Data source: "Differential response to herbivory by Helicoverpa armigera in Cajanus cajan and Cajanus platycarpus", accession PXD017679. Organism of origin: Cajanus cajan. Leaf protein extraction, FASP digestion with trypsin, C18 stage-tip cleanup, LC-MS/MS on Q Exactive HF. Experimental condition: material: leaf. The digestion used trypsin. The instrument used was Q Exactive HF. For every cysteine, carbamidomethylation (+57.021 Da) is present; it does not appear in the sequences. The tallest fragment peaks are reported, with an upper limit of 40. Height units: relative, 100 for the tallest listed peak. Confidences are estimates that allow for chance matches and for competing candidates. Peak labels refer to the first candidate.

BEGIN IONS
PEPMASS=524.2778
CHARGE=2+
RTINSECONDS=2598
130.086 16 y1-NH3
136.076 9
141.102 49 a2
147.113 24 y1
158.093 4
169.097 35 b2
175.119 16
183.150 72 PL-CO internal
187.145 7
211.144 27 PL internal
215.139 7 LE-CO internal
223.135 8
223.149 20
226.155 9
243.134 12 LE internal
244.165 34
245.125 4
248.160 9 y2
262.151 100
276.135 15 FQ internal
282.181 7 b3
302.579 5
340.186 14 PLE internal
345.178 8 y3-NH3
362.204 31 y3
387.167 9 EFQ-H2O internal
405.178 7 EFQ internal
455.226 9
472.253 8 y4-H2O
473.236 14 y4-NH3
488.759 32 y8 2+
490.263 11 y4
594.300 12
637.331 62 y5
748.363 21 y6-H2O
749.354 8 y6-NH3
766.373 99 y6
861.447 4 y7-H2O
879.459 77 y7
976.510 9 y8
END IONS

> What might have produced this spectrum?
APLEFQNTK
Estimated confidence: almost certain, 99%

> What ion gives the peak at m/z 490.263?
m/z 490.263 = y4; the last 4 residues (QNTK), charge 1+.

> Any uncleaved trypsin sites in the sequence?
No.

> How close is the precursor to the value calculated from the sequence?
We calculate m/z 524.2771, so the error is +1.3 ppm.